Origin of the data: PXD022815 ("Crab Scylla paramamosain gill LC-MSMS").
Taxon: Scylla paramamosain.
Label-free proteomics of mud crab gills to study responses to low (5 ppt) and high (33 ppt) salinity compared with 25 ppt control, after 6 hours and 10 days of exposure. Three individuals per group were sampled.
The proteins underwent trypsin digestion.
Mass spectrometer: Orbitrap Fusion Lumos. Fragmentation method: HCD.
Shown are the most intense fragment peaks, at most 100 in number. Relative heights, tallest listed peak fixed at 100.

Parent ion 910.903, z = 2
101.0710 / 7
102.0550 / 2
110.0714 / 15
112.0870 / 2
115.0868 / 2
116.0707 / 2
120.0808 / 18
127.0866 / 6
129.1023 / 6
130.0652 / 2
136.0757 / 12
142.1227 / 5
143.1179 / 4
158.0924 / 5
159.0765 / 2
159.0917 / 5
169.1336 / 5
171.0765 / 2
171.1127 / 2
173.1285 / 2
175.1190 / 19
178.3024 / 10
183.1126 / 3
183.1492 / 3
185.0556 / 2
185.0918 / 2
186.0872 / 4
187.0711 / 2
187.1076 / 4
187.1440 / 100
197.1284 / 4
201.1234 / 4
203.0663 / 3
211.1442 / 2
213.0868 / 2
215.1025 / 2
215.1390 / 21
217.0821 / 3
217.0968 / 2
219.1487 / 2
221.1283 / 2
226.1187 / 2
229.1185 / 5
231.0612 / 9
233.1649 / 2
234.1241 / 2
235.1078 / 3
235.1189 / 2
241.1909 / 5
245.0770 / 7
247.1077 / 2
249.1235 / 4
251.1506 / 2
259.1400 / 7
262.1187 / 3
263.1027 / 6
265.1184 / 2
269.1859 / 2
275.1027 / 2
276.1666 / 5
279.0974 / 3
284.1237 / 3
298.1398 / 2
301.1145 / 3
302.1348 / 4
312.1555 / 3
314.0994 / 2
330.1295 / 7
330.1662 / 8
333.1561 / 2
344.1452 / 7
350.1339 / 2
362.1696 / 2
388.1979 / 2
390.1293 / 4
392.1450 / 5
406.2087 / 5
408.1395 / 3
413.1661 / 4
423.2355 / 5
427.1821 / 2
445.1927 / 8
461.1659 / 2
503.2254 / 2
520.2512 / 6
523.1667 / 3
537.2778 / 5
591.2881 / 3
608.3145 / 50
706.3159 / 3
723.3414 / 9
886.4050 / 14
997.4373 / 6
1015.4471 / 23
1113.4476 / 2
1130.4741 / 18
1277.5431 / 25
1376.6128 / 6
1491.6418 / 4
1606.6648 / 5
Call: TIDDVFDEYDANFTR
Probability: 0.99
Chemical formula: C80H113N19O30; Calculated monoisotopic mass: 1819.7901 Da; Explained intensity: 80%; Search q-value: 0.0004; Measured neutral mass: 1819.791 Da
Annotation: 175.12 is y1; 276.17 is y2; 423.24 is y3; 537.28 is y4; 608.31 is y5; 723.34 is y6; 886.41 is y7; 1015.45 is y8; 1130.47 is y9; 1277.54 is y10; 1376.61 is y11; 1491.64 is y12; 1606.66 is y13; 215.14 is b2; 330.17 is b3; 445.19 is b4; 158.09 is y1-NH3; 259.14 is y2-NH3; 406.21 is y3-NH3; 520.25 is y4-NH3; 591.29 is y5-NH3; 706.32 is y6-NH3; 997.44 is y8-H2O; 1113.45 is y9-NH3; 197.13 is b2-H2O; 312.16 is b3-H2O; 427.18 is b4-H2O; 187.14 is a2; 159.08 is int DA-CO; 186.09 is int AN; 187.07 is int DA; 187.11 is int DV-CO; 201.12 is int ID-CO; 203.07 is int DD-CO; 215.10 is int DV; 217.08 is int DE-CO; 221.13 is int FT-CO; 229.12 is int ID; 231.06 is int DD; 234.12 is int NF-CO; 235.11 is int FD-CO; 245.08 is int DE; 249.12 is int FT; 262.12 is int NF; 263.10 is int FD; 279.10 is int YD; 301.11 is int DAN; 330.13 is int DDV; 333.16 is int ANF; 344.15 is int IDD; 350.13 is int YDA; 362.17 is int DVF; 390.13 is int DEY-H2O; 392.15 is int FDE; 408.14 is int DEY; 523.17 is int DEYD; 102.06 is imm. E; 112.09 is imm. R-NH3; 120.08 is imm. F; 136.08 is imm. Y